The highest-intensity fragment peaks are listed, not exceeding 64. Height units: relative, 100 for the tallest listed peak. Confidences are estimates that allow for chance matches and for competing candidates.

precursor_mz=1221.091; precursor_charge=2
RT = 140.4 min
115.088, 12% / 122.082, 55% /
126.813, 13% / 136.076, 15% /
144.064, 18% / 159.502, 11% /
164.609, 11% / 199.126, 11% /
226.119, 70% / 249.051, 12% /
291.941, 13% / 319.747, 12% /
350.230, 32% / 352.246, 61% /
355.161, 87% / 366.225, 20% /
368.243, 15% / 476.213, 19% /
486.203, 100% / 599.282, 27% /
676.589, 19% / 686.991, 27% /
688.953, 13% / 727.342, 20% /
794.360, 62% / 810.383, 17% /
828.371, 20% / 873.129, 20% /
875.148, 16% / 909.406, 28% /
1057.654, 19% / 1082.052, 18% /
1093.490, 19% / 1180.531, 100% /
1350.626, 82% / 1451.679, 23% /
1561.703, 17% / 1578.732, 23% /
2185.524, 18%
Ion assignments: 794.360 is y7, 909.406 is y8 +D, 1093.490 is y10 +AI, 1180.531 is y11 +S, 1350.626 is y13 +GI, 1451.679 is y14 +T, 1561.703 is y15-H2O, 599.282 is b5-H2O, 136.076 is immonium Y
Best candidate: VYPQEMIQTGISAIDCMNSIAR selected as M+1 (possible)
Measured neutral mass: 2440.167 Da (M+1 peak)

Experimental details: Origin (species): Paramecium tetraurelia. The sample: material: whole-cell extract; time: beginning of sexual cycle (meiosis); medium: WGP medium, then starved; extract: anti-FLAG immunoprecipitate. Protein cleavage by trypsin. Spectra from Q Exactive.